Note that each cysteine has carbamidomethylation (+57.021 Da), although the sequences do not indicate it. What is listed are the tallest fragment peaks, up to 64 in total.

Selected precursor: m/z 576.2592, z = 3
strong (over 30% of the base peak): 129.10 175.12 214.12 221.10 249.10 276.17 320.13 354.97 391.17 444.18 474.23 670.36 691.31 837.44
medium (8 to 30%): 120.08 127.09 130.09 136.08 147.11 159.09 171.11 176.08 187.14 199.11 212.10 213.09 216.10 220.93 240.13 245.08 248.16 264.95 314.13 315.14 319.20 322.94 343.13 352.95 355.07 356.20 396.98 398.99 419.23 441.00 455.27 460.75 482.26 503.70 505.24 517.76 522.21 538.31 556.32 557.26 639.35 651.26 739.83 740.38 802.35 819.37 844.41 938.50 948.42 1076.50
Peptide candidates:
* (pyro)-QHAAMEKEQWNDTR (confidence 99%)
Molecular formula: C72H107N23O25S
Calculated monoisotopic mass: 1725.7529 Da
Precursor error: +1.7 ppm
Share of listed intensity explained: 36%
Measured neutral mass: 1725.756 Da
Residues the ladder does not order: Q1-H2, N11-D12
Ion assignments: 159.09 = Imm-W; 175.12 = y1; 221.10 = a2; 249.10 = b2; 276.17 = y2; 320.13 = b3; 391.17 = b4; 505.24 = y4; 522.21 = b5; 651.26 = b6; 691.31 = y5; 739.83 = y12++; 802.35 = y6-NH3; 819.37 = y6; 948.42 = y7

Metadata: The proteins were cleaved with trypsin. Peptides were fragmented with HCD.